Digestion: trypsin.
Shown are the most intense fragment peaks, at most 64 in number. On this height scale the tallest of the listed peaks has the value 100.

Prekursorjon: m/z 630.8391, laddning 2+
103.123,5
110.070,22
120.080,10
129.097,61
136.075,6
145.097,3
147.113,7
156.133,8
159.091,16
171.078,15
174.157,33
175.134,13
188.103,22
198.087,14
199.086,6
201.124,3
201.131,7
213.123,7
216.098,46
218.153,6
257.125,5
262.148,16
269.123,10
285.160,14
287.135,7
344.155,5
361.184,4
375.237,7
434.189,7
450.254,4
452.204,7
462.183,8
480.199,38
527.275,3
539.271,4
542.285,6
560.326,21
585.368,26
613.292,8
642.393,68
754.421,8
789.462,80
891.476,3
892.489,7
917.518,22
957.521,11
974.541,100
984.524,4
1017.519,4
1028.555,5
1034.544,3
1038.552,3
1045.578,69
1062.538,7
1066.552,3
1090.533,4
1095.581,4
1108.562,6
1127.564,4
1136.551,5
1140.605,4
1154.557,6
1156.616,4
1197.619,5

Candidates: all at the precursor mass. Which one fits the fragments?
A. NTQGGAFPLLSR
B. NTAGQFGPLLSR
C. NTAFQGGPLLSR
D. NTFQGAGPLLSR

B, peptide NTAGQFGPLLSR. The counts of b and y ions that match are 7 for A, 11 for B, 8 for C and 6 for D.

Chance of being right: 0.99
Peaks accounted for:
imm F	120.080
a2	188.103
b2-H2O	198.087
int. LS	201.124
b2	216.098
int. AGQ	257.125
y2	262.148
b3-H2O	269.123
b3	287.135
b4	344.155
y3	375.237
y8-H2O²⁺	450.254
y5	585.368
y6	642.393
y7	789.462
y8	917.518
y9-NH3	957.521
y9	974.541
y10-NH3	1028.555
y10	1045.578